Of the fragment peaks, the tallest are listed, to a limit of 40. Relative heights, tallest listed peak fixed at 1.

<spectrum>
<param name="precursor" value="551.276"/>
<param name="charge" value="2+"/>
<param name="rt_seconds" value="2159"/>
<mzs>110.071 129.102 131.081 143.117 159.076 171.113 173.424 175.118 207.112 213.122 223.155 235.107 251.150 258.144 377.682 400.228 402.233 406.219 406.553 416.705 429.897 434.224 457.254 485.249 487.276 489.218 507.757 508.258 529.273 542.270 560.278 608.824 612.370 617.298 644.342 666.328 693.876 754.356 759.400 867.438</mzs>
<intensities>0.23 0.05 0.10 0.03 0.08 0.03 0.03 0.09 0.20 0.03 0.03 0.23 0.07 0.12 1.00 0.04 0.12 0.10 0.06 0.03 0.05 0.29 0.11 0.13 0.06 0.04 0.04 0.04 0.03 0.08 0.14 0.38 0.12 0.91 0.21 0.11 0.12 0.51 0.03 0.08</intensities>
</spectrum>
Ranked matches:
  SFIHGGAQER [99%]
Modified residues: none
Matched intensity: 68%
Bonds covered: 6 of 9
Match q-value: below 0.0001
Order not fixed by the main ion series: G6-E9
Identified fragments: 110.071 = H immonium; 175.118 = y1; 207.112 = a2; 223.155 = IH-CO internal; 235.107 = b2; 251.150 = IH internal; 377.682 = y7 2+; 434.224 = y8 2+; 457.254 = a4; 485.249 = b4; 507.757 = y9 2+; 508.258 = y9 2+ isotope; 542.270 = b5; 560.278 = y5; 617.298 = y6; 754.356 = y7; 867.438 = y8

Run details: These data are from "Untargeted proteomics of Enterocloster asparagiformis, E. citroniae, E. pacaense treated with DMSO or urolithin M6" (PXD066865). Digestion enzyme: trypsin. The instrument in this experiment was Orbitrap Fusion.